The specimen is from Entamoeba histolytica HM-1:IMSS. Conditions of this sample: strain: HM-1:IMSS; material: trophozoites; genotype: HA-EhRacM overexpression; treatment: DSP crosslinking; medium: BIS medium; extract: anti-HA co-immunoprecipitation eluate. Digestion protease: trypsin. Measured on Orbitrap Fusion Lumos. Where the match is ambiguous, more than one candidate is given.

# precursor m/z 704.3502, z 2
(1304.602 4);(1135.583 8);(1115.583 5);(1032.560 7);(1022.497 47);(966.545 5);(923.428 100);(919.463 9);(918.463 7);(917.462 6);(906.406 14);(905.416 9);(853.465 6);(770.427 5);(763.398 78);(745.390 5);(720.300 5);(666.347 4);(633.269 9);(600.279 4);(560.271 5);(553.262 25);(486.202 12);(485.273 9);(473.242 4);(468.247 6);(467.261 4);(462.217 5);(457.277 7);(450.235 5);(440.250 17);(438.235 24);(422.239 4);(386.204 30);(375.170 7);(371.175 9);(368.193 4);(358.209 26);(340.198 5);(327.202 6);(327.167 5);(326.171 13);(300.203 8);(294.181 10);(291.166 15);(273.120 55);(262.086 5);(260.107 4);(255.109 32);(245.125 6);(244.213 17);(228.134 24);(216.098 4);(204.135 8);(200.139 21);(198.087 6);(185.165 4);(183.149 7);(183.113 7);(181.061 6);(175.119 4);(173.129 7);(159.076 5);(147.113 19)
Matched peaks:
mz,ion
147.113,y1
204.135,y2
291.166,y3
438.235,y4
553.262,y5
666.347,y6
763.398,y7
923.428,y8
462.217,y8++
1022.497,y9
1135.583,y10
159.076,b2
273.120,b3
386.204,b4
485.273,b5
745.390,y7-H2O
905.416,y8-H2O
906.406,y8-NH3
255.109,b3-H2O
368.193,b4-H2O
467.261,b5-H2O
468.247,b5-NH3
245.125,a3
358.209,a4
457.277,a5
198.087,TN-H2O internal
200.139,NL-CO internal
216.098,TN internal
228.134,NL internal
260.107,VC[Carbamidomethyl] internal
326.171,PID internal
327.202,NLV internal
371.175,C[Carbamidomethyl]PI internal
473.242,PIDF internal
486.202,C[Carbamidomethyl]PID internal
560.271,PIDFS internal
Best match: GTNLVC[Carbamidomethyl]PIDFSGK 99%
Molecular formula: C61H98N16O20S; Theoretical neutral mass: 1406.6864 Da; Precursor mass error: -0.4 ppm; Organism: Entamoeba histolytica